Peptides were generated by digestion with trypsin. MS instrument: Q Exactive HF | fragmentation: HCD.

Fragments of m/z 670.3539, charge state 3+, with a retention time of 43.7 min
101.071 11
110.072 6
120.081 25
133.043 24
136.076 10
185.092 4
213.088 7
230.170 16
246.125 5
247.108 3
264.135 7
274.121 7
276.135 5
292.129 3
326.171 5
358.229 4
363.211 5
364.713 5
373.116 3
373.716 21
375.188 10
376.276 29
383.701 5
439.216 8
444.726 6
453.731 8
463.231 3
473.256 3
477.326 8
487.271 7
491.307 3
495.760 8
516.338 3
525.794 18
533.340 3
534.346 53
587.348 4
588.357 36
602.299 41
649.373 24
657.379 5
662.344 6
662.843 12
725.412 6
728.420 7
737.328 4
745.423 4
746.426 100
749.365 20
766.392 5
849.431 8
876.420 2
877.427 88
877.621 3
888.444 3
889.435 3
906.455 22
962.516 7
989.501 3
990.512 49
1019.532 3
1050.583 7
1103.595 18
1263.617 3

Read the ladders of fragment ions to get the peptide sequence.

Precursor (3+) at m/z 670.3539: neutral mass 2008.040 Da.

y ions, from the C-terminus, starting at water plus a proton (19.018):
y1 376.276: +357.258 = K(+229.16)
y2 477.326: +101.050 = T
y3 534.346: +57.020 = G
y4 649.373: +115.027 = D
y5 746.426: +97.053 = P
y6 906.455: +160.029 = C(+57.02)
y7 1019.532: +113.077 = L/I
From the end of the y ladder to the whole peptide (MH+): 989.52 = an unassigned stretch

b series, read from the N-terminus, beginning at a proton (1.007):
b1 358.229: +357.222 = Q with the terminal +229.16
b2 487.271: +129.042 = E
b3 602.299: +115.028 = D
b4 749.365: +147.066 = F
b5 877.427: +128.062 = Q
b6 990.512: +113.085 = L/I
b7 1103.595: +113.083 = L/I
b8 1263.617: +160.022 = C(+57.02)

Matched to [TMT6plex]-QEDFQLLC[Carbamidomethyl]PDGTK[TMT6plex], 2008.034 Da calc. The masses do not tell L from I, so that choice is not read from the ladders.

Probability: 0.99
Peak labels: y1 at 376.276 | y2 at 477.326 | y3 at 534.346 | y4 at 649.373 | y5 at 746.426 | y5^2 at 373.716 | y6 at 906.455 | y6^2 at 453.731 | y7 at 1019.532 | b1 at 358.229 | b2 at 487.271 | b3 at 602.299 | b4 at 749.365 | b5 at 877.427 | b6 at 990.512 | b7 at 1103.595 | b8 at 1263.617 | y3-18 at 516.338 | y5-18 at 728.420 | y5-18^2 at 364.713 | y6-18 at 888.444 | y6-17 at 889.435 | y6-18^2 at 444.726 | a5 at 849.431 | a6 at 962.516 | internal PD-28 at 185.092 | internal PD at 213.088 | internal LC[Carbamidomethyl] at 274.121 | internal FQ at 276.135 | internal C[Carbamidomethyl]PD at 373.116 | immonium Q at 101.071 | immonium F at 120.081 | immonium C(cam) at 133.043 | whole tag at 230.170